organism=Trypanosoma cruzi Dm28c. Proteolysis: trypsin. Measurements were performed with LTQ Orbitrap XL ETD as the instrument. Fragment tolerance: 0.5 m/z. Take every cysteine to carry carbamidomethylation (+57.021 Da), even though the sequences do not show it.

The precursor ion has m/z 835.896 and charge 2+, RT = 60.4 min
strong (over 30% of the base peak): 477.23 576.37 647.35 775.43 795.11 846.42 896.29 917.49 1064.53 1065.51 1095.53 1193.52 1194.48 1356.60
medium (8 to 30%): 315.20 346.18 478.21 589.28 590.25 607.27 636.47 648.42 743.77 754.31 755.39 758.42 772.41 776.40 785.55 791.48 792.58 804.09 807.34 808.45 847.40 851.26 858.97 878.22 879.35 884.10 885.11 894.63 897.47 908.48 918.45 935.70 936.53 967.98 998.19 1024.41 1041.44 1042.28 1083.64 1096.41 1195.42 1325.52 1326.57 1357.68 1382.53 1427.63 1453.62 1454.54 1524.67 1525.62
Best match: DQAYEFAAQAVMGAAK
Confidence in the match: secure
Modified residues: none
Chemical formula: C73H111N19O24S
Explained intensity: 73%
Bond coverage: 14 of 15
Protein: Pyrroline-5-carboxylate reductase (TCDM_02525, V5BVR2)
Protein positions: 196-211
Organism: Trypanosoma cruzi
Residues whose order the peaks leave open: D1-Q2
Annotated peaks:
315.20	b3
346.18	y4
477.23	y5
478.21	b4
576.37	y6
589.28	b5-H2O
590.25	b5-NH3
607.27	b5
647.35	y7
648.42	y7 13C
754.31	b6
755.39	b6 13C
758.42	y8-NH3
775.43	y8
776.40	y8 13C
807.34	b7-H2O
808.45	b7-H2O 13C
846.42	y9
847.40	y9 13C
896.29	b8
897.47	b8 13C
917.49	y10
918.45	y10 13C
1024.41	b9
1064.53	y11
1065.51	y11 13C
1095.53	b10
1096.41	b10 13C
1193.52	y12
1325.52	b12
1326.57	b12 13C
1356.60	y13
1357.68	y13 13C
1382.53	b13
1427.63	y14
1453.62	b14
1454.54	b14 13C
1524.67	b15
1525.62	b15 13C